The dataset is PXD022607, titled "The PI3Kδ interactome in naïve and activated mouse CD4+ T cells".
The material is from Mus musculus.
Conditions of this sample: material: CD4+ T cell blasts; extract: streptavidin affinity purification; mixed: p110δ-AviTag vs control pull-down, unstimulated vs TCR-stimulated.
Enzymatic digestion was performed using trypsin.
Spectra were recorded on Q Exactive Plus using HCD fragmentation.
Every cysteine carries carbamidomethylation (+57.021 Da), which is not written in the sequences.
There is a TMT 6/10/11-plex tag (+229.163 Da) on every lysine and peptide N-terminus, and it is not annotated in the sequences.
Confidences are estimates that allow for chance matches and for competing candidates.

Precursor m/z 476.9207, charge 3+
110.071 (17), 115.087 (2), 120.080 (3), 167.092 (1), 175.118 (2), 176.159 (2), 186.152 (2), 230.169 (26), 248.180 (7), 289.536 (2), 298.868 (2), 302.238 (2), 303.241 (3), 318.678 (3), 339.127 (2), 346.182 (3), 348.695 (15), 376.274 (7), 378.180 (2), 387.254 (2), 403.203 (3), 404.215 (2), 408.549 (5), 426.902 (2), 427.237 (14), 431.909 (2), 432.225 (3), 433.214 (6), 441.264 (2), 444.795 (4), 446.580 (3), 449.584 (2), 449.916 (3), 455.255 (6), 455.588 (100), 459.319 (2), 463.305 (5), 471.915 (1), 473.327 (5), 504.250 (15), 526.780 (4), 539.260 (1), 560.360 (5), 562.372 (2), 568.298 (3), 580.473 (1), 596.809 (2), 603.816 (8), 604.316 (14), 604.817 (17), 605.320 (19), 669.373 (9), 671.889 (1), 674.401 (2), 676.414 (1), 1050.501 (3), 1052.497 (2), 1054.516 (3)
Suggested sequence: M(ox)QLDNPSK with a sodium ion in place of a proton (+21.982 Da); the site is not settled
Assignment confidence: toss-up
Peak assignments:
110.071 17 unknown
115.087 2 unknown
120.080 3 unknown
167.092 1 unknown
175.118 2 unknown
176.159 2 unknown
186.152 2 unknown
230.169 26 whole tag
248.180 7 unknown
289.536 2 unknown
298.868 2 unknown
302.238 2 unknown
303.241 3 unknown
318.678 3 unknown
339.127 2 unknown
346.182 3 unknown
348.695 15 unknown
376.274 7 y1
378.180 2 unknown
387.254 2 unknown
403.203 3 unknown
404.215 2 unknown
408.549 5 unknown
426.902 2 unknown
427.237 14 unknown
431.909 2 unknown
432.225 3 unknown
433.214 6 unknown
441.264 2 b2-CH4SO
444.795 4 unknown
446.580 3 unknown
449.584 2 unknown
449.916 3 unknown
455.255 6 unknown
455.588 100 precursor-CH4SO+++
459.319 2 unknown
463.305 5 y2
471.915 1 unknown
473.327 5 unknown
504.250 15 unknown
526.780 4 y7++
539.260 1 unknown
560.360 5 y3
562.372 2 unknown
568.298 3 unknown
580.473 1 unknown
596.809 2 unknown
603.816 8 unknown
604.316 14 unknown
604.817 17 unknown
605.320 19 unknown
669.373 9 unknown
671.889 1 unknown
674.401 2 y4
676.414 1 unknown
1050.501 3 unknown
1052.497 2 unknown
1054.516 3 unknown